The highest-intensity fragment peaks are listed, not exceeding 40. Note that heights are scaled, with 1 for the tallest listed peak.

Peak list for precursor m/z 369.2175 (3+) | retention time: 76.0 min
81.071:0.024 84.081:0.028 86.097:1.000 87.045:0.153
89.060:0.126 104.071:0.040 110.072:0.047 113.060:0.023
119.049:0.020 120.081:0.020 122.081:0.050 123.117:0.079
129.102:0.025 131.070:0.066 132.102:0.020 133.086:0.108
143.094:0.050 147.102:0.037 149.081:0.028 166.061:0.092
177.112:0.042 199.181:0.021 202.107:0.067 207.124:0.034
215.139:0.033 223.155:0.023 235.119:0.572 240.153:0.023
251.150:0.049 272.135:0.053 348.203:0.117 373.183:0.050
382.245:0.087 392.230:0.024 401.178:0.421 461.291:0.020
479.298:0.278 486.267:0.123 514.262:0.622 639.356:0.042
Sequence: RDELLPHIL
Assignment confidence: 99%
Modified residues: none
Mass error: +1.4 ppm
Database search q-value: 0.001
From protein: Transportin-1 (TNPO1, Q92973)
Taxon: Homo sapiens
Neutral mass: 1104.631 Da
Order not shown by the fragments: R1-D2, H7-I8
Assignments: 86.097 (immonium L/I) | 110.072 (immonium H) | 132.102 (y1) | 207.124 (int. PH-28) | 223.155 (int. HI-28) | 235.119 (int. PH) | 240.153 (y4(2+)) | 251.150 (int. HI) | 272.135 (b2) | 348.203 (int. LPH) | 373.183 (a3) | 382.245 (y3) | 401.178 (b3) | 461.291 (y4-18) | 479.298 (y4) | 486.267 (a4) | 514.262 (b4)

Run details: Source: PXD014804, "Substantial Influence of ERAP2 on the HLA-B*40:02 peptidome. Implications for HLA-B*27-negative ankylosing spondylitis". The sample material stems from Homo sapiens. The peptides went into the measurement without being digested by a protease. Setup: Q Exactive, HCD.